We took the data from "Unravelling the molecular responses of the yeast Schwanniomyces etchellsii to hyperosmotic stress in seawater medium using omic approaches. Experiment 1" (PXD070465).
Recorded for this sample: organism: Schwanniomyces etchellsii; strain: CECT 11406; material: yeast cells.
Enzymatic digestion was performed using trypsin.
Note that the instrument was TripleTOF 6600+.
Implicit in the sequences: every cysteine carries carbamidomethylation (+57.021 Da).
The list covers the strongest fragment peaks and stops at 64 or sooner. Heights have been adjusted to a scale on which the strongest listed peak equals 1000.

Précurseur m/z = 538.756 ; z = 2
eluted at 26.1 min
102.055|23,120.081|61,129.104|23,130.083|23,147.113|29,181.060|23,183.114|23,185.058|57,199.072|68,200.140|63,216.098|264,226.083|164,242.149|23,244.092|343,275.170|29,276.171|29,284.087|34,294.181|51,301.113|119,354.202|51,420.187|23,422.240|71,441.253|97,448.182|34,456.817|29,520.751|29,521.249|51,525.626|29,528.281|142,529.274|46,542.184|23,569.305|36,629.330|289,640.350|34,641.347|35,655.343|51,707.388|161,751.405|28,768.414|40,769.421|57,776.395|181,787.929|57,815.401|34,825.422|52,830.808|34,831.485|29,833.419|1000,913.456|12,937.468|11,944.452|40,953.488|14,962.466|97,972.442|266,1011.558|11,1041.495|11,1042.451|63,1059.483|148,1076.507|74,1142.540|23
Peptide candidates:
- NEGFTSFFK | 99%
Modified residues: none
Formula: C51H69N11O15
Calculated monoisotopic mass: 1075.4975 Da
Explained intensity: 64%
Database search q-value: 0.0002
Neutral mass: 1075.497 Da
Annotated peaks: Imm-E = 102.055, Imm-F = 120.081, y1-H2O = 129.104, y1 = 147.113, a2 = 216.098, b2-H2O = 226.083, b2 = 244.092, y2-H2O = 276.171, b3-NH3 = 284.087, y2 = 294.181, b3 = 301.113, a4 = 420.187, y3 = 441.253, b4 = 448.182, y4 = 528.281, y5 = 629.330, y6 = 776.395, y7-H2O = 815.401, y7 = 833.419, y8-H2O = 944.452, y8 = 962.466, p = 1076.507
Further peaks fit a co-eluting peptide: DNKSPIILQTSQGGAAFFAGK [z=4] - y3 = 275.170, y4 = 422.240, y5 = 569.305, b6 = 655.343, y9 = 825.422, y10 = 953.488